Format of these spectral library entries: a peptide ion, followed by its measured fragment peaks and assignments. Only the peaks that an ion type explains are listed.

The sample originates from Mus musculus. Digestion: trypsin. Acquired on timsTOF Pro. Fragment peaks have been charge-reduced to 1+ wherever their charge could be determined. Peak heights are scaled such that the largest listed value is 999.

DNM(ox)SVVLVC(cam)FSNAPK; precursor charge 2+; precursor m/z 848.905
377.111	213	b3
446.133	364	b4-18
464.143	169	b4
516.278	75	y5
535.217	96	a5
545.200	657	b5-18
563.212	274	b5
645.254	180	b6-17
662.278	424	b6
663.343	180	y6
757.345	183	b7-18
775.364	289	b7
806.353	46	y7-17
823.374	691	y7
856.419	107	b8-18
874.430	79	b8
922.443	674	y8
1035.526	613	y9
1134.593	999	y10
1233.661	76	y11
1467.729	102	y13
1581.785	45	y14
1696.802	244	precursor
Reliability: 99%

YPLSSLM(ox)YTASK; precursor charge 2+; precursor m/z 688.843
233.130	37	a2
234.144	28	y2
261.119	31	b2
374.205	61	b3
406.228	35	y4
530.260	30	b5-18
607.309	222	y11(2+)
716.331	39	y6
916.436	112	y8
939.477	44	y9-64
1003.475	164	y9
1052.564	34	y10-64
1116.559	121	y10
1149.610	156	y11-64
1195.606	78	y11-18
1376.676	999	precursor
Reliability: 99%